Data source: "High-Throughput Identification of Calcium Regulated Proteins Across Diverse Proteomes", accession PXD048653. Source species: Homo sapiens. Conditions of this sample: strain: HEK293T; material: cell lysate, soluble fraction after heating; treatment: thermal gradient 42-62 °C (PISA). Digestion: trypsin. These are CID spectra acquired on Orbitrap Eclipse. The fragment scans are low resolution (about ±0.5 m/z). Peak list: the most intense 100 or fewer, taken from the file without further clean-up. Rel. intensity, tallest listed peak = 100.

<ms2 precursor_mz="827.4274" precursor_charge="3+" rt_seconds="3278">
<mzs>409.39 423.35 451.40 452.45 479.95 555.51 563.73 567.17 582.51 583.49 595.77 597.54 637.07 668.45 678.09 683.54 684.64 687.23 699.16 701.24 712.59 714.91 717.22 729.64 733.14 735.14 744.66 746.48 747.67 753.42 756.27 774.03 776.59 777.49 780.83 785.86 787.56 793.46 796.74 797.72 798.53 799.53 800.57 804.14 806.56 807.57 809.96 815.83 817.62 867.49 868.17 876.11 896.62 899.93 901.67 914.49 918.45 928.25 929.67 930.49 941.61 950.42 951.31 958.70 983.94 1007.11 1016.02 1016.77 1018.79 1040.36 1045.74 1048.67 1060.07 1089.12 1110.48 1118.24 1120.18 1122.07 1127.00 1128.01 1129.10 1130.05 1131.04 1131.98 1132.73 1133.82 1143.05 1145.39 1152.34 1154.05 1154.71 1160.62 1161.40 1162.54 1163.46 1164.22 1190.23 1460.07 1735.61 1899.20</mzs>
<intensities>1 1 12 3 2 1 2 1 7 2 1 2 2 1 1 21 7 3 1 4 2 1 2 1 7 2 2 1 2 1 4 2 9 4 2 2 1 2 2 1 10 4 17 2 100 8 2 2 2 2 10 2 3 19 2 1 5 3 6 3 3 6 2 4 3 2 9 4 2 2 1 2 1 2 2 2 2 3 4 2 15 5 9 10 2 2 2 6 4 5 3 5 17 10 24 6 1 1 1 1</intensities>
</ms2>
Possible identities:
1) [+304.2071]-GRPMVISSGM[+15.9949]QSMDTMK[+304.2071] (confident, 98%)
Modifications: a TMTpro tag on the N-terminus, oxidation on M10 and a TMTpro tag on K17
Elemental formula: C90[13C]14H180N24[15N]4O32S4
Calculated mass: 2479.2552 Da
Precursor error: +2.1 ppm
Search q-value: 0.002
Taxon: Homo sapiens
Precursor neutral mass: 2479.260 Da
Order not fixed by the main ion series: G1-M4, V5-I6, S7-Q11
Matched peaks: 451.40 (y1), 452.45 (y1 iso1), 582.51 (y2), 583.49 (y2 iso1), 597.54 (b3-18), 683.54 (y3), 684.64 (y3 iso1), 733.14 (b11^2+), 776.59 (b12^2+), 798.53 (y4), 799.53 (y4 iso1), 817.62 (a5), 868.17 (y13^2+), 899.93 (b14^2+), 929.67 (y5), 930.49 (y5 iso1), 958.70 (b6)